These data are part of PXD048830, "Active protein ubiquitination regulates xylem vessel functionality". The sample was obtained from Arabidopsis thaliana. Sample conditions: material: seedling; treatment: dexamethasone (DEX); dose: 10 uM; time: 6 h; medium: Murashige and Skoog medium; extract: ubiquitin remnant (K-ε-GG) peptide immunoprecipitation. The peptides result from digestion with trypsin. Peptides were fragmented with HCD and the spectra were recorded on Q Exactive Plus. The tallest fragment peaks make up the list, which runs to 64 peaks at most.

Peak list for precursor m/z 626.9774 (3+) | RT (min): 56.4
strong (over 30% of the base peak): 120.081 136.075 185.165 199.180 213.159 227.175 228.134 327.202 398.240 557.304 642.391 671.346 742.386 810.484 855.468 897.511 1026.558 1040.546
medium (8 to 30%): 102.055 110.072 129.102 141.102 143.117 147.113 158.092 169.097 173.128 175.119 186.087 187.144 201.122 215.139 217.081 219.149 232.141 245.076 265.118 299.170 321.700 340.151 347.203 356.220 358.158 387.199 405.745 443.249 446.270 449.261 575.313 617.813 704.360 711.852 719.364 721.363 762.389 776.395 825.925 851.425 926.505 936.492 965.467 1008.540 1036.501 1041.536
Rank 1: EDIVSGK(gg)ANFEEVATR [0.99]
Modified residues: a diglycine remnant of ubiquitin on K7 | Chemical formula: C79H127N23O30 | Share of listed intensity explained: 18% | Backbone bonds with an ion: 11 of 15 | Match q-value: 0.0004 | Source protein: Peptidyl-prolyl cis-trans isomerase Pin1 (PIN1, Q9SL42) | Location: 50-65 | Taxon: Arabidopsis thaliana | Precursor neutral mass: 1877.910 Da
Fragment annotation: 102.055 a1, 120.081 Imm-F, 158.092 y1-NH3, 175.119 y1, 217.081 a2, 245.076 b2, 340.151 b3-H2O, 347.203 y3, 358.158 b3, 446.270 y4, 557.304 y5-H2O, 575.313 y5, 704.360 y6, 711.852 y12^2, 851.425 y7, 965.467 y8, 1036.501 y9
Looks chimeric with: VINALANPIDGR, 2+, precursor 626.85. Ions: 213.159 b2, 232.141 y2, 327.202 b3, 398.240 b4, 671.346 y6, 742.386 y7, 855.468 y8, 926.505 y9, 1040.546 y10